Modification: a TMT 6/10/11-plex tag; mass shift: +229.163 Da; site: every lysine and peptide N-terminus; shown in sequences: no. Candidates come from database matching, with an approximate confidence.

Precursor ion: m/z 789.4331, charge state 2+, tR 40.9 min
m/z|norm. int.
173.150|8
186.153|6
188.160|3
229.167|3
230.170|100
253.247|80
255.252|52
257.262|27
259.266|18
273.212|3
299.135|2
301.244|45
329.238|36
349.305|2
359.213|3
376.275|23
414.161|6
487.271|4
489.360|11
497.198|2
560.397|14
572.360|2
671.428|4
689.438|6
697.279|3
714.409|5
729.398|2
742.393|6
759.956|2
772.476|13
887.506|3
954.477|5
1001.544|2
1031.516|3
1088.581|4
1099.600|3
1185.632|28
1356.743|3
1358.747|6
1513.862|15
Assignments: 376.275 [y1]; 489.360 [y2]; 560.397 [y3]; 689.438 [y4]; 329.238 [b1]; 742.393 [b5]; 671.428 [y4-18]; 772.476 [y5-64]; 887.506 [y6-64]; 1001.544 [y7-64]; 1088.581 [y8-64]; 1185.632 [y9-64]; 954.477 [b7-64]; 301.244 [a1]; 299.135 [internal PSN]; 414.161 [internal PSND]; 230.170 [cleaved tag]
Interpretation: VPSNDM(ox)EALK
Probability correct: 99%
Modifications: oxidation on M6
Theoretical neutral mass: 1576.8536 Da
Mass error: -1.3 ppm
Backbone bonds with an ion: 6 of 9
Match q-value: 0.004

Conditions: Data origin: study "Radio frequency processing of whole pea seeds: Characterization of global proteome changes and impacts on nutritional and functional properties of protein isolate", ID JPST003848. Sample organism: Lathyrus oleraceus subsp. oleraceus. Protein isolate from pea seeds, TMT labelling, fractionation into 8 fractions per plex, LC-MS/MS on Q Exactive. Protein cleavage by trypsin. What were the spectra measured on? Q Exactive.